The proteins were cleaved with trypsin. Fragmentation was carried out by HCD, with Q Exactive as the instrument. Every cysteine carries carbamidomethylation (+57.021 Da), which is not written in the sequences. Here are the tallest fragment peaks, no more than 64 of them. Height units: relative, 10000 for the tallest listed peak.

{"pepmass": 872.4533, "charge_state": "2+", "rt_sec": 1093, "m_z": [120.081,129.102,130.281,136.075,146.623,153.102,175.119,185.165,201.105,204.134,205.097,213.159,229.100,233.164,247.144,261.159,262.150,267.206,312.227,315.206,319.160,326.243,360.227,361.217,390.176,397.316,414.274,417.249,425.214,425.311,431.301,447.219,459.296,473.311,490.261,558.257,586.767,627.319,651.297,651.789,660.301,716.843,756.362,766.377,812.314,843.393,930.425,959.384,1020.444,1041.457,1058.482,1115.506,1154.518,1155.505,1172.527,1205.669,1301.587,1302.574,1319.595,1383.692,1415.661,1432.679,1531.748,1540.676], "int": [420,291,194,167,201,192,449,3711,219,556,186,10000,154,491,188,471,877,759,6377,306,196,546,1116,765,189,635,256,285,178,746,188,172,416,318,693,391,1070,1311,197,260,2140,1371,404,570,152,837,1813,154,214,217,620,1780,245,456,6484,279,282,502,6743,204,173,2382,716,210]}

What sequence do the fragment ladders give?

The uncharged mass of the precursor at m/z 872.4533 (2+) is 1742.892 Da.

y series, read from the C-terminus, beginning at water plus a proton (19.018):
y1 175.119: +156.101 = R
y2 262.150: +87.031 = S
y3 361.217: +99.067 = V
y4 490.261: +129.044 = E
y5 627.319: +137.058 = H
y6 756.362: +129.043 = E
y7 843.393: +87.031 = S
y8 930.425: +87.032 = S
y9 1058.482: +128.057 = Q
y10 1115.506: +57.024 = G
y11 1172.527: +57.021 = G
y12 1319.595: +147.068 = F
y13 1432.679: +113.084 = L/I
y14 1531.748: +99.069 = V
Step from the last y ion to MH+: 212.15 = possibly L/I + V

Reading the b ions from the N-terminus, with a proton (1.007) as the start:
b2 213.159: +212.152 = possibly L/I + V
b3 312.227: +99.068 = V
b4 425.311: +113.084 = L/I
b ion 1383.692: +958.381 = a gap, left open
From the last b ion up to MH+ less water: 342.20 = possibly R + W

Partial sequence: [gap 212.152]VLFGGQSSEHEVSR. Leu and Ile weigh the same, so both are written L.

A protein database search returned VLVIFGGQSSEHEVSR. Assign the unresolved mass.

VL weighs 212.152, for the gap of 212.152.
The whole peptide comes to 1742.895 Da, against 1742.892 measured.

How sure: almost certain, 99%
Peak identities: 120.081 [imm(F)], 175.119 [y1], 185.165 [a2], 205.097 [internal FG], 213.159 [b2], 233.164 [internal IF-CO], 261.159 [internal IF], 262.150 [y2], 312.227 [b3], 326.243 [internal LVI], 360.227 [internal VIF], 361.217 [y3], 390.176 [internal FGGQ], 397.316 [a4], 417.249 [internal VIFG], 425.311 [b4], 473.311 [internal LVIF], 490.261 [y4], 558.257 [y10^2], 586.767 [y11^2], 627.319 [y5], 651.297 [y12-H2O^2], 651.789 [y12-NH3^2], 660.301 [y12^2], 716.843 [y13^2], 756.362 [y6], 766.377 [y14^2], 843.393 [y7], 930.425 [y8], 1041.457 [y9-NH3], 1058.482 [y9], 1115.506 [y10], 1154.518 [y11-H2O], 1155.505 [y11-NH3], 1172.527 [y11], 1301.587 [y12-H2O], 1302.574 [y12-NH3], 1319.595 [y12], 1383.692 [b13], 1415.661 [y13-NH3], 1432.679 [y13], 1531.748 [y14]